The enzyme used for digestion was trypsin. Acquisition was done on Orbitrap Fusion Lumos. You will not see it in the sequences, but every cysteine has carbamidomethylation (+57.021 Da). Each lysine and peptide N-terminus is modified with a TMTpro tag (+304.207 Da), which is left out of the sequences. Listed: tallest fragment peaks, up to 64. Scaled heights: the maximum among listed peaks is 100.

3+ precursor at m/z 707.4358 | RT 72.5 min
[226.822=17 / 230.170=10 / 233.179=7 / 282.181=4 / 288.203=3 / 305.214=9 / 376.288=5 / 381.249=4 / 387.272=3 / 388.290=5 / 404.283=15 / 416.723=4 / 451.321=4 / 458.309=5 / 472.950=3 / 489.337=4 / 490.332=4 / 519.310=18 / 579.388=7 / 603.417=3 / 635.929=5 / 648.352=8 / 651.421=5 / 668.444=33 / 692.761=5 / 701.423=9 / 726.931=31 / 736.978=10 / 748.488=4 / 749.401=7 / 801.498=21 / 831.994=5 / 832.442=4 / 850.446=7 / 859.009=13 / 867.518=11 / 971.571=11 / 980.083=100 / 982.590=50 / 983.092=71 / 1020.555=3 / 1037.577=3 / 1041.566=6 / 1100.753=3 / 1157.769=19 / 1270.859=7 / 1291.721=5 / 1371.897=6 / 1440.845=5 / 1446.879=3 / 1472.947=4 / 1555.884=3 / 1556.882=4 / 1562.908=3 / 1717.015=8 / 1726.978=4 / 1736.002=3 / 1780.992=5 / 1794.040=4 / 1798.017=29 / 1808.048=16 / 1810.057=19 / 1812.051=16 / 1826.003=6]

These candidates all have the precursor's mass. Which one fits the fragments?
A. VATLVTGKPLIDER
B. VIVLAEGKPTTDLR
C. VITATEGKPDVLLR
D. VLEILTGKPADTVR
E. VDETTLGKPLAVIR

VDETTLGKPLAVIR, candidate E. Matched ions (b and y): 3 for A, 4 for B, 4 for C, 3 for D and 24 for E.

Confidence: 99%
Assignments:
288.203  y2
387.272  y3
458.309  y4
668.444  y6
1100.753  y7
1157.769  y8
579.388  y8^2
1270.859  y9
635.929  y9^2
1371.897  y10
1472.947  y11
736.978  y11^2
801.498  y12^2
1717.015  y13
859.009  y13^2
404.283  b1
519.310  b2
648.352  b3
749.401  b4
850.446  b5
1020.555  b7
726.931  b8^2
831.994  b10^2
867.518  b11^2
651.421  y6-NH3
832.442  b5-H2O
376.288  a1
282.181  int. PLA
381.249  int. PLAV
603.417  int. LGK
305.214  whole tag